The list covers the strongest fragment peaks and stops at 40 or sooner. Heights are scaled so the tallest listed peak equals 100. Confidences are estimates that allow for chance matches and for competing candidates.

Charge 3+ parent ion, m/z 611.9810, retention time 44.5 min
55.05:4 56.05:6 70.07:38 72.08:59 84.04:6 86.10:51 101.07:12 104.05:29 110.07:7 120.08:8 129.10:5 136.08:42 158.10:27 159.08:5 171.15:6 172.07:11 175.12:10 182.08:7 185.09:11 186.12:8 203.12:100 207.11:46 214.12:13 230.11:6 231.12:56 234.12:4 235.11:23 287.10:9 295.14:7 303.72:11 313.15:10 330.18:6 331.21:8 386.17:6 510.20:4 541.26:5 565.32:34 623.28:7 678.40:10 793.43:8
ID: MVVNGDPSQIDLPHGVR (confidence 0.90)
PTMs: none; Chemical formula: C78H128N24O25S; Theoretical neutral mass: 1832.9203 Da; Mass error: +0.5 ppm; Explained intensity: 69%; Backbone bonds with an ion: 6 of 16; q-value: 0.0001; Observed mass: 1832.921 Da; Order not fixed by the main ion series: M1-V2, N4-I10, D11-L12, P13-H14, G15-V16
Interpreted peaks: 203.12 a2 | 72.08 V immonium | 231.12 b2 | 86.10 L/I immonium | 70.07 P immonium | 565.32 y5 | 104.05 M immonium | 214.12 internal VN | 101.07 Q immonium | 172.07 internal NG | 185.09 internal PS | 175.12 y1 | 313.15 internal PSQ | 287.10 internal NGD | 793.43 y7 | 186.12 internal VN-CO | 331.21 y3 | 110.07 H immonium | 295.14 internal PSQ-H2O | 386.17 internal VNGD | 330.18 b3 | 84.04 Q-NH3 immonium | 541.26 internal PSQID

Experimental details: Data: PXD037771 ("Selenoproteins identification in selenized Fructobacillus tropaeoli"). Source species: Fructobacillus tropaeoli. Conditions of this sample: strain: CRL 2034; material: cell-free extract; medium: MRSf; time: 24 h growth; extract: size-exclusion chromatography selenium peak fraction, trypsin digest. The digest was prepared with trypsin. Mass spectrometer: Q Exactive HF. Fragmentation method: HCD.